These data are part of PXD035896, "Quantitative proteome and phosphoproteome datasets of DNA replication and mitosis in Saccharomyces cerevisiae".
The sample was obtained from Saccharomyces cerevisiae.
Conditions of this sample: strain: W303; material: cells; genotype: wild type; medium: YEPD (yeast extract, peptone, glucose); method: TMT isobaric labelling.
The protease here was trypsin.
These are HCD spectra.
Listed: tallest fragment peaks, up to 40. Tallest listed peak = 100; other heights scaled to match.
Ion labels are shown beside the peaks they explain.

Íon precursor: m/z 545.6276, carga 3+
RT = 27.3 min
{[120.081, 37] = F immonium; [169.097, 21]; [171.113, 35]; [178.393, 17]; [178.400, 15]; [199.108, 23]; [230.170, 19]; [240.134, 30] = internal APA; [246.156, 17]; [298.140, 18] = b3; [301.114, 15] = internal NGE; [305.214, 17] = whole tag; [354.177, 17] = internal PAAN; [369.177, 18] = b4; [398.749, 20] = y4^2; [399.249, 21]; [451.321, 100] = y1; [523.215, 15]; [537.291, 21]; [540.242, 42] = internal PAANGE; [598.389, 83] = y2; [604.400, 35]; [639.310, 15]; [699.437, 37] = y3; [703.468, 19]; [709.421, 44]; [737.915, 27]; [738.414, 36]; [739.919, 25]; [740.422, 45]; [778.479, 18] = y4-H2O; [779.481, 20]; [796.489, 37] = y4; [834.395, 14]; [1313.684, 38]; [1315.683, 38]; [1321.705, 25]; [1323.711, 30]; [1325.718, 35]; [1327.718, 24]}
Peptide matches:
  [Acetyl]-SAPAANGEVPTFK[TMTpro] | confident
Calculated monoisotopic mass: 1633.8636 Da
Mass error: -1.6 ppm
Share of listed intensity explained: 42%
Taxon: Saccharomyces cerevisiae
Precursor neutral mass: 1633.861 Da
Residues the ladder does not order: S1-P3, A5-V9